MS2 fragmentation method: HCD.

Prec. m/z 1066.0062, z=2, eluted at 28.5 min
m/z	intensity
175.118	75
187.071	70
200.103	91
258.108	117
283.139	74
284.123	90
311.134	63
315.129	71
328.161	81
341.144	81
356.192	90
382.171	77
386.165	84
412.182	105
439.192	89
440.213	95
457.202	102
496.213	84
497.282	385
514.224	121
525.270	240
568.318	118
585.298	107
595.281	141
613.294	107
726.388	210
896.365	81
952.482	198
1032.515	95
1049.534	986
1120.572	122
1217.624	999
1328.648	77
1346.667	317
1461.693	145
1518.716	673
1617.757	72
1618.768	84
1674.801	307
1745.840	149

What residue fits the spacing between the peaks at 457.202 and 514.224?
The spacing of 57.022 matches glycine (G), whose residue mass is 57.021.

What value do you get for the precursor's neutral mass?
That works out to 2129.998 Da: (m/z − 1.00728) × 2.

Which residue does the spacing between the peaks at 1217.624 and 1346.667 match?
A residue mass of 129.043, that of glutamate (E), matches the observed gap of 129.043.

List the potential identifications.
GEAGAAGVGDEPAPPEGTAPGPAR
Estimated confidence: secure, 99%

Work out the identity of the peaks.
y1 175.118; b2 187.071; int. AGA 200.103; b3 258.108; int. PEG 284.123; b4 315.129; b5 386.165; b6-H2O 439.192; b6 457.202; b7-H2O 496.213; y5 497.282; b7 514.224; y6 568.318; a8 585.298; b8-H2O 595.281; b8 613.294; y8 726.388; b11-H2O 896.365; y10 952.482; y11-NH3 1032.515; y11 1049.534; y12 1120.572; y13 1217.624; y14-H2O 1328.648; y14 1346.667; y15 1461.693; y16 1518.716; y18 1674.801; y19 1745.840

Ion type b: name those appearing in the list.
b2, b3, b4, b5, b6, b7 and b8.